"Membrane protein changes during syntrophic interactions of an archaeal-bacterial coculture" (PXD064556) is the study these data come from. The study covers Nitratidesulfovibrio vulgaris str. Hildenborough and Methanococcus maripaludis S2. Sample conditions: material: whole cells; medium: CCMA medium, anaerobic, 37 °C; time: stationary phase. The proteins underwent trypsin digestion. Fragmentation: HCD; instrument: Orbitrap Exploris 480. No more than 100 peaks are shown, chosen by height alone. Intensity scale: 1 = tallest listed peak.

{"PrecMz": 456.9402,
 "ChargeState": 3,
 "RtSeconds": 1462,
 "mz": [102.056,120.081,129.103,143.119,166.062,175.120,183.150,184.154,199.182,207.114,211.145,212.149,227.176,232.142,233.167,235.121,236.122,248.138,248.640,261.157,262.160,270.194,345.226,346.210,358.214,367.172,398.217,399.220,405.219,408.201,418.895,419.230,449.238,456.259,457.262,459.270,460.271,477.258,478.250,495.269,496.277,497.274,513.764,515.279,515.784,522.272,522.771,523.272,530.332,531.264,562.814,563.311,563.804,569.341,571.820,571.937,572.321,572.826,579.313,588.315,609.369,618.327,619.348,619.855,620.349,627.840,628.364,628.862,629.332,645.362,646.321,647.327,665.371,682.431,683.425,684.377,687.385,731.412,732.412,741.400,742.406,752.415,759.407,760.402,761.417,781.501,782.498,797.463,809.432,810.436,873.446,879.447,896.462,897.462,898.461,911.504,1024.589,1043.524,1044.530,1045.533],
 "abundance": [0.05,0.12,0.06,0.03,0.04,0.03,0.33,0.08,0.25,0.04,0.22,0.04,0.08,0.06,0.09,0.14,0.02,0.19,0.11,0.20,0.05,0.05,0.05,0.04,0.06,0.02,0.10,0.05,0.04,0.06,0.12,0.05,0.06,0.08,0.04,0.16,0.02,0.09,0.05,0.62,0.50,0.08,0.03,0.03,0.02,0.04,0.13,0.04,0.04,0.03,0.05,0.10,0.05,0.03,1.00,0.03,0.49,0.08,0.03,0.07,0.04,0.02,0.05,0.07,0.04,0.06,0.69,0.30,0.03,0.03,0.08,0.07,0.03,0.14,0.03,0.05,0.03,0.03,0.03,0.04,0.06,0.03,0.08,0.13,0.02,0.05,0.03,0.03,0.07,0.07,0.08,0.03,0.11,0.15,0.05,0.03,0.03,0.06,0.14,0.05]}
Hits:
  IILRADVENLGR, probability 99%
PTMs: none | Formula: C59H105N19O18 | Share of listed intensity explained: 41% | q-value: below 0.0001 | Organism: Nitratidesulfovibrio vulgaris
Fragment matches: y1 175.120 | y2 232.142 | y3 345.226 | y4 459.270 | y5 588.315 | y6 687.385 | y8 873.446 | y9^2 515.279 | y10^2 571.820 | y11^2 628.364 | b2 227.176 | b6 682.431 | b7 781.501 | b9 1024.589 | b10^2 569.341 | y10-18^2 562.814 | y10-17^2 563.311 | y11-17^2 619.855 | a2 199.182 | int LRAD 456.259 | imm E 102.056 | int LRAD isotope 457.262 | y4 isotope 460.271 | y9^2 isotope 515.784 | y10^2 isotope 572.321 | y10^2 2nd isotope 572.826 | y11^2 isotope 628.862 | b7 isotope 782.498
Looks chimeric with: IPIFSGSGLPHNK [z=3] - b2 211.145 | y2 261.157 | y3 398.217 | y4 495.269 | y7 752.415 | b8 759.407 | y8 809.432 | y9 896.462